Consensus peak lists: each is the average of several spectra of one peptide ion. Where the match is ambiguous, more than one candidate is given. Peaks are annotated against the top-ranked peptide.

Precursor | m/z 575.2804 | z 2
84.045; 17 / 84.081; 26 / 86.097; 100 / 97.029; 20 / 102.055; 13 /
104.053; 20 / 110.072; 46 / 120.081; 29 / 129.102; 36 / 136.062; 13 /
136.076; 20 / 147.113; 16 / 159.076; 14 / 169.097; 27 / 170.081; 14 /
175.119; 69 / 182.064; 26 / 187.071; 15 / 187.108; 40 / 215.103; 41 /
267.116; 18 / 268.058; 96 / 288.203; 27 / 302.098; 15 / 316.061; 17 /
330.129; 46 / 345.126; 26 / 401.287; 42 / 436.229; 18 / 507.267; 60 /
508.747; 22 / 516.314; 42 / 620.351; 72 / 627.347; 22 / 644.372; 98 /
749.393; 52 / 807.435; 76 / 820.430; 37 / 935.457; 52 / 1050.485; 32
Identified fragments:
y1 175.119
y3 436.229
y4 507.267
y5 620.351
y6 749.393
y7 820.430
y8 935.457
y9 1050.485
b2 215.103
b3 330.129
a2 187.108
internal DA-CO 159.076
internal DA 187.071
internal DDA 302.098
Imm-E-H2O 84.045
Imm-L/I 86.097
Imm-E 102.055
Imm-F 120.081
Plausible peptides:
* VDDAELANFR: 99%
PTMs: none
Elemental formula: C49H76N14O18
Intensity explained: 49%
Backbone bonds with an ion: 8 of 9
Organism: Escherichia coli

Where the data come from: The sample was obtained from Escherichia coli. Fragmented by HCD.